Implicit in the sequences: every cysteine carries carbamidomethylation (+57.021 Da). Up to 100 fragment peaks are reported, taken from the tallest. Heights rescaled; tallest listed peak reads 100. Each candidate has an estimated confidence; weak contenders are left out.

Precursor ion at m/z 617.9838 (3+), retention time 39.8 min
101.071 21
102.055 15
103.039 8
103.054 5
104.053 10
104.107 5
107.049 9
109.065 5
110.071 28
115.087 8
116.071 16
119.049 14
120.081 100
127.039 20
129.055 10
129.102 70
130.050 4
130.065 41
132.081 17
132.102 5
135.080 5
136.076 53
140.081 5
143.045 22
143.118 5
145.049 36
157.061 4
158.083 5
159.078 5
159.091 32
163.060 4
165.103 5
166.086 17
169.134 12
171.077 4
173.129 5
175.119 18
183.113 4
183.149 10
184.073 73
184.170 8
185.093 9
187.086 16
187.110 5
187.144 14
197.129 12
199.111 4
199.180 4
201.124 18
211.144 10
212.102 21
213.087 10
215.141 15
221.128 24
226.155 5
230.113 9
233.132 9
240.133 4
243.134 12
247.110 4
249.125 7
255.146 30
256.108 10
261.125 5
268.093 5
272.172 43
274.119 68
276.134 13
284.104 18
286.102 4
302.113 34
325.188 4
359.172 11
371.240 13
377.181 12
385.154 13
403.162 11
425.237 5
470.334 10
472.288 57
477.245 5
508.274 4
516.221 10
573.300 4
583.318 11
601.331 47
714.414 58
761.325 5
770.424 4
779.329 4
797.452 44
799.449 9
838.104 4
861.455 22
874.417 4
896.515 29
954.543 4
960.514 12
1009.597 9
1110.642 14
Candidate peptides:
1) DWTFQTLVM(ox)LETVPR | 0.99
Mods: oxidation on M9; Elemental formula: C84H130N20O25S; Monoisotopic mass: 1850.9237 Da; Precursor mass error: +3.2 ppm; Matched intensity: 46%; Backbone bonds with an ion: 11 of 14; Residues whose order the peaks leave open: D1-W2, F4-T6
Interpreted peaks: 101.07 -> Imm-Q, 102.06 -> Imm-E, 104.05 -> Imm-M, 120.08 -> Imm-F, 159.09 -> Imm-W, 175.12 -> y1, 255.15 -> y2-NH3, 272.17 -> y2, 274.12 -> a2, 284.10 -> b2-H2O, 302.11 -> b2, 359.17 -> TFQ-H2O internal, 371.24 -> y3, 377.18 -> TFQ internal, 385.15 -> b3-H2O, 403.16 -> b3, 472.29 -> y4, 583.32 -> y5-H2O, 601.33 -> y5, 714.41 -> y6, 761.33 -> b6-H2O, 779.33 -> b6, 797.45 -> y7-CH4SO, 861.46 -> y7, 874.42 -> b7-H2O, 896.52 -> y8-CH4SO, 960.51 -> y8, 1009.60 -> y9-CH4SO

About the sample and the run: Derived from Homo sapiens. Sample details: strain: EBV-transformed B-lymphoblastoid cell line; material: cells; medium: RPMI with 10% fetal calf serum; extract: HLA-DQ bound peptides, anti-DQ affinity purification and acid elution; method: nano-LC C18, Q Exactive data-dependent acquisition, positive mode. The method of fragmentation was HCD.